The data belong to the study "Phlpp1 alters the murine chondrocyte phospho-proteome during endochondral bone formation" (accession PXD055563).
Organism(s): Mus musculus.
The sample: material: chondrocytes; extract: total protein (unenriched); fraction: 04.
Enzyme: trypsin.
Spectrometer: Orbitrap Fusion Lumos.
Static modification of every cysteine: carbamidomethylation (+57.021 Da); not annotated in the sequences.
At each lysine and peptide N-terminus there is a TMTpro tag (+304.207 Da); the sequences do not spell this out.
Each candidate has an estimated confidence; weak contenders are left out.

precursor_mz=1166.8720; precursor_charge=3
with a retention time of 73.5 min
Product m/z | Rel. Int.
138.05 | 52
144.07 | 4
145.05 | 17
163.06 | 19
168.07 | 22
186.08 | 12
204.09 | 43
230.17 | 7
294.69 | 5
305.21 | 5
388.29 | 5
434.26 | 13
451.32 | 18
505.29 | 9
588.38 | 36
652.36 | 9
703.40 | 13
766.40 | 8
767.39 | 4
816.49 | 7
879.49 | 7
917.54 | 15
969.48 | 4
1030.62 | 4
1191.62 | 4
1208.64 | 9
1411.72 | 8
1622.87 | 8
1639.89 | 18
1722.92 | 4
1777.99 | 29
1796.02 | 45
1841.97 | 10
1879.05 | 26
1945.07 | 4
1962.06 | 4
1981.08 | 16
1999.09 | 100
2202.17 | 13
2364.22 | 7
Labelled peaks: 451.32 y_1 +K, 588.38 y_2 +H, 294.69 y_2++, 703.40 y_3 +D, 816.49 y_4 +L, 917.54 y_5 +T, 1030.62 y_6 +I, 434.26 b_1 +E, 505.29 b_2 +A, 652.36 b_3 +F, 766.40 b_4 +N, 879.49 b_5 +I, 1208.64 b_8 +TLD, 1191.62 b_8-NH3, 138.05 ox HexNAc fragment, 144.07 ox HexNAc fragment, 168.07 ox HexNAc-2H2O, 186.08 ox HexNAc-H2O, 204.09 ox HexNAc, 1796.02 Y0, 1999.09 Y1, 2202.17 Y2, 2364.22 Y3, 305.21 cleaved tag
Likeliest peptide: EAFN(+1702.58)ITLDHK (good, 90%)
PTMs: an N-glycan of composition HexNAc2Hex8 on N4
Theoretical neutral mass: 3497.5939 Da
Precursor mass error: +0.1 ppm
Bonds covered: 9 of 9
Organism: Mus musculus
Observed mass: 3497.594 Da
Stretches of unproven order: none